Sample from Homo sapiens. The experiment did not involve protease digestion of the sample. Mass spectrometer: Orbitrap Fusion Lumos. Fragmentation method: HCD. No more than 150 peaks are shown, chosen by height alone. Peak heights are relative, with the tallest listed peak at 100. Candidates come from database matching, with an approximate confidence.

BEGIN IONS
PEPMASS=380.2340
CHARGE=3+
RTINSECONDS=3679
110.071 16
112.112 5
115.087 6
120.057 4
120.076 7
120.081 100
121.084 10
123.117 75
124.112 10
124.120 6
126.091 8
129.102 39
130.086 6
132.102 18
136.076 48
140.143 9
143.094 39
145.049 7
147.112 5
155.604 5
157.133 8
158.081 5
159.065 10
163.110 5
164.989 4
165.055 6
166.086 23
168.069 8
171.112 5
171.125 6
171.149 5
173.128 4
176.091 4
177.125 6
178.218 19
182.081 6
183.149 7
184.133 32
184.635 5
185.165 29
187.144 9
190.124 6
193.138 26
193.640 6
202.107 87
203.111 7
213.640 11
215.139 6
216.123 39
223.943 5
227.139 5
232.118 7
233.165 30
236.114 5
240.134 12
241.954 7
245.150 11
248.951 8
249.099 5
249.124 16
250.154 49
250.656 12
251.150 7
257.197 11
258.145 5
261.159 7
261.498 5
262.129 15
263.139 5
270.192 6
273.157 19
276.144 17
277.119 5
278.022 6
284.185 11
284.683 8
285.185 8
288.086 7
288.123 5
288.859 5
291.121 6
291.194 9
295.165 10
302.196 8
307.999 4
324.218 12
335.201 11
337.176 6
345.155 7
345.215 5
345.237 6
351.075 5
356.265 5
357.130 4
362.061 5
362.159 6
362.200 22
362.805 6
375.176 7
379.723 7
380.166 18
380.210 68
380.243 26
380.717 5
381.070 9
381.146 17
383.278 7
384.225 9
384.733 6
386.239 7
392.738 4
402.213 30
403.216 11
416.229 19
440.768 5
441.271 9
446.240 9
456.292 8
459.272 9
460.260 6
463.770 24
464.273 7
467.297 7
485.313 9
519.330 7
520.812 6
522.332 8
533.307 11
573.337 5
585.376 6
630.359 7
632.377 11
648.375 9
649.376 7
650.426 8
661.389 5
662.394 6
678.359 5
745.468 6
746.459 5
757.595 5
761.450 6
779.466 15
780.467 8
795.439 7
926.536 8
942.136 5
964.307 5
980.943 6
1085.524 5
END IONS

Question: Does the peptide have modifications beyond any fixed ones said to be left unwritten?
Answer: Negative.

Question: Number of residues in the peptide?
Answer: Residues: 9.

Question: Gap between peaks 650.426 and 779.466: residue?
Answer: A residue mass of 129.043, that of glutamate (E), matches the observed gap of 129.040.

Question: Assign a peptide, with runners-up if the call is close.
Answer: VLFEKKVYL
Confidence: 99%
Alternatives: none

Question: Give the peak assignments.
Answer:
120.081 imm F
121.084 imm F 13C
132.102 y1
136.076 imm Y
185.165 a2
295.165 y2
463.770 y7 2+
464.273 y7 2+ 13C
522.332 y4
650.426 y5
745.468 b6
761.450 y6-H2O
779.466 y6
780.467 y6 13C
926.536 y7

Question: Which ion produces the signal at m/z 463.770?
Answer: m/z 463.770, ion y7 2+, the last 7 residues (FEKKVYL), charge 2+.

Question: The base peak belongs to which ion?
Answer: The signal at m/z 120.081 corresponds to imm F, namely the immonium ion of phenylalanine.